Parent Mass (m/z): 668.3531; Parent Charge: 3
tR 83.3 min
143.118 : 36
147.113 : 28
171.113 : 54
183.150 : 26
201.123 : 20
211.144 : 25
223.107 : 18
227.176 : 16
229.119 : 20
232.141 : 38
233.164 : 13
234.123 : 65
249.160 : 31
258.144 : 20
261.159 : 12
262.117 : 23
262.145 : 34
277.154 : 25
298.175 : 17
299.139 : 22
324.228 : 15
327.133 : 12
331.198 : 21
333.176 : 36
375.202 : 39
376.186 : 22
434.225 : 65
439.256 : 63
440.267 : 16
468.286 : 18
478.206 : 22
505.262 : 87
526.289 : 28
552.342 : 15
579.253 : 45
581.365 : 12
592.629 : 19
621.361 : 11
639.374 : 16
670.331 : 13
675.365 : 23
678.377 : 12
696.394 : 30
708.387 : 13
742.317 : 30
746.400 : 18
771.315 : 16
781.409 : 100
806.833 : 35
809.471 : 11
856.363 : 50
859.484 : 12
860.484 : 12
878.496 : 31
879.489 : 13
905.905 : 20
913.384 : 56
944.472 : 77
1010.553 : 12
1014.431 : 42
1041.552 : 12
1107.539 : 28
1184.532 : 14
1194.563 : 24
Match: VASPILDLSYYLYATADK
Conf.: 0.99
Chemical formula: C94H143N19O29 | Calculated monoisotopic mass: 2002.0299 Da | Explained intensity: 45% | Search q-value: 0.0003 | Observed mass: 2002.037 Da
Fragment matches: 147.113: y1 | 333.176: y3 | 434.225: y4 | 505.262: y5 | 781.409: y7 | 944.472: y8 | 1107.539: y9 | 1194.563: y10 | 171.113: b2 | 258.144: b3 | 468.286: b5 | 581.365: b6 | 696.394: b7 | 809.471: b8 | 678.377: b7-H2O | 878.496: b9-H2O | 1041.552: b10-H2O | 143.118: a2 | 298.175: int(SPI) | 324.228: int(PIL) | 439.256: int(PILD) | 552.342: int(PILDL) | 639.374: int(PILDLS)

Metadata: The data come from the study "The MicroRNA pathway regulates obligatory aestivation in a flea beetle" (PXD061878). The sample derives from Psylliodes chrysocephalus. Recorded for this sample: material: whole body, adult females (pool of 4). The proteins underwent trypsin digestion. Setup: Q Exactive, HCD.